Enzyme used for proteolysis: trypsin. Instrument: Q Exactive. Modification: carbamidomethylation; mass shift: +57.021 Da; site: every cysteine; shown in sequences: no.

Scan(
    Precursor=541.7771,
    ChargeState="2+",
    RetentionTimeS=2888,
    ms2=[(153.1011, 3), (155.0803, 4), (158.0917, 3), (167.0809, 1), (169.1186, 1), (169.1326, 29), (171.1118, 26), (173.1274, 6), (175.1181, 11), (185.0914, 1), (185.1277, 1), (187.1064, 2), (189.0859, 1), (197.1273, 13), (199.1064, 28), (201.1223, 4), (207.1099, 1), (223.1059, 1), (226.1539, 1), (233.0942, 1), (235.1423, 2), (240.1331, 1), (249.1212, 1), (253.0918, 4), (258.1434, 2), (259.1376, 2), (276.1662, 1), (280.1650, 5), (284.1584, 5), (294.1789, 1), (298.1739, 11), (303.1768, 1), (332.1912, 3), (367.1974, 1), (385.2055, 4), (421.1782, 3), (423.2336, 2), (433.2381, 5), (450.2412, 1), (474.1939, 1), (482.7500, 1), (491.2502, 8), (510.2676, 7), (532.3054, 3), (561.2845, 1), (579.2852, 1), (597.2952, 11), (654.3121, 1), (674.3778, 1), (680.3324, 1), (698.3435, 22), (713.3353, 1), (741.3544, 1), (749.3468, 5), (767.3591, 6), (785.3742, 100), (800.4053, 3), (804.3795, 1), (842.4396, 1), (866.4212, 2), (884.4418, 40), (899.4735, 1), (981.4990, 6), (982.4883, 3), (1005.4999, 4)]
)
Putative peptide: TPVSTSSFTR [99%]
Mods: none | Molecular formula: C46H75N13O17 | Calculated mass: 1081.5404 Da | Precursor error: -0.7 ppm | Bond coverage: 9 of 9 | Termini: one end was not made by the enzyme | Order not fixed by the main ion series: none
Identified fragments: [(785.3742, "y7"), (884.4418, "y8"), (169.1326, "internal PV-CO"), (199.1064, "b2"), (171.1118, "a2"), (698.3435, "y6"), (197.1273, "internal PV"), (597.2952, "y5"), (298.1739, "b3"), (175.1181, "y1"), (491.2502, "y9^2+"), (510.2676, "y4"), (981.4990, "y9"), (767.3591, "y7-H2O"), (284.1584, "internal PVS"), (280.1650, "b3-H2O"), (385.2055, "b4"), (158.0917, "y1-NH3"), (259.1376, "y2-NH3"), (187.1064, "internal VS"), (423.2336, "y3"), (367.1974, "b4-H2O"), (189.0859, "internal ST"), (579.2852, "y5-H2O"), (249.1212, "internal FT"), (276.1662, "y2"), (680.3324, "y6-H2O")]